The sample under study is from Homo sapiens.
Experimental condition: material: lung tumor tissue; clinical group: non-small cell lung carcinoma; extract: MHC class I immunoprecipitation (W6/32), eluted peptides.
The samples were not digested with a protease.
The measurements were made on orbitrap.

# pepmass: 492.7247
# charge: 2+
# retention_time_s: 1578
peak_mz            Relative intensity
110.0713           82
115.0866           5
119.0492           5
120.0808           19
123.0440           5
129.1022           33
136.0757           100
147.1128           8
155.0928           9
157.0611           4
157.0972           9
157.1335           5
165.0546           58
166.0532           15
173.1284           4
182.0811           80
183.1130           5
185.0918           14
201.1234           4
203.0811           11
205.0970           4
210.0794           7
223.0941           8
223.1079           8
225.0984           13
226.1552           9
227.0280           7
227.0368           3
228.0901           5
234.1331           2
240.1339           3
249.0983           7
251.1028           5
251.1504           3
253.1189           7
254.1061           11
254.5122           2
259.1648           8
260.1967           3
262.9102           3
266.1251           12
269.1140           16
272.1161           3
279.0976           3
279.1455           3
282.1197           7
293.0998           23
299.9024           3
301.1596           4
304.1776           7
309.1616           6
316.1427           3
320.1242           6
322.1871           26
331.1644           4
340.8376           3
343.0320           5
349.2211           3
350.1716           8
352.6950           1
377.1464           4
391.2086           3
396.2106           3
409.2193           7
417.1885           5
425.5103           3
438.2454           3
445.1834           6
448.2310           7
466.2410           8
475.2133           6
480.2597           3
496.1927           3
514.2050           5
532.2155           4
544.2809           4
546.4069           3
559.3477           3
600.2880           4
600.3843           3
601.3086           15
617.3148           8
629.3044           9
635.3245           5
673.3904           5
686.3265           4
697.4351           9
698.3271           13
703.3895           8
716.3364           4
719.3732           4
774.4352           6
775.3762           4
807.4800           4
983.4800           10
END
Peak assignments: 182.0811: y1, 269.1140: y2, 322.1871: b3, 409.2193: b4, 466.2410: b5, 629.3044: b6, 716.3364: b7, 251.1028: y2-H2O, 304.1776: b3-H2O, 391.2086: b4-H2O, 448.2310: b5-H2O, 698.3271: b7-H2O, 157.1335: a2, 438.2454: a5, 601.3086: a6, 282.1197: int. HSG, 445.1834: int. HSGY, 110.0713: immonium H, 136.0757: immonium Y
Best candidate: ALHSGYSSY - 99%
Elemental formula: C44H61N11O15
Mass error: -0.0 ppm
Explained intensity: 43%
Cleavages seen: 6 of 8
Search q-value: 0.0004
Protein match: Low-density lipoprotein receptor-related protein 11 (LRP11, Q86VZ4)
Location: 176-184
Precursor neutral mass: 983.435 Da
Order not fixed by the main ion series: A1-H3